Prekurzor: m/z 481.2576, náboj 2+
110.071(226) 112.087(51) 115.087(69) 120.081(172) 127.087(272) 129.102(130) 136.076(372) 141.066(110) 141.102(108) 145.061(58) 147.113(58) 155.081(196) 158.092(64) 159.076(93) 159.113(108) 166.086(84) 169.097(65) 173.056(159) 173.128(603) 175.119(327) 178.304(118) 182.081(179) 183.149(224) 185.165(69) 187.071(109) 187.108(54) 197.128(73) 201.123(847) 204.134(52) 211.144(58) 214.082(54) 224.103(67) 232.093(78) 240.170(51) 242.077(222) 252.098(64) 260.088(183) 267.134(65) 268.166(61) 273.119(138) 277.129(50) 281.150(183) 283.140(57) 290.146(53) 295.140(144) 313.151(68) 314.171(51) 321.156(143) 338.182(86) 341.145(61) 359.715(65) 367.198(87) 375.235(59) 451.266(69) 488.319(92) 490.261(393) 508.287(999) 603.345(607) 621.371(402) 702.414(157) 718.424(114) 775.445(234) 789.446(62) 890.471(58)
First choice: ADGPIGLYR - almost certain
Modified residues: none; Molecular formula: C43H68N12O13; Error: -2.3 ppm; Cleavages seen: 8 of 8; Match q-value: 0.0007; Residues the ladder does not order: none
Peaks accounted for: immonium R-NH3 (112.087), immonium Y (136.076), y1-NH3 (158.092), a2 (159.076), y1 (175.119), b2 (187.071), int GPI (268.166), a4 (313.151), y2-NH3 (321.156), y2 (338.182), b4 (341.145), y6++ (359.715), y3 (451.266), y4 (508.287), y5 (621.371), y6 (718.424), y7 (775.445), y8 (890.471)

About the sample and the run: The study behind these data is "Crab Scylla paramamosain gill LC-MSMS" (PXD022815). Sample from Scylla paramamosain. Proteolysis was carried out with trypsin. Recorded with HCD fragmentation (instrument: Orbitrap Fusion Lumos).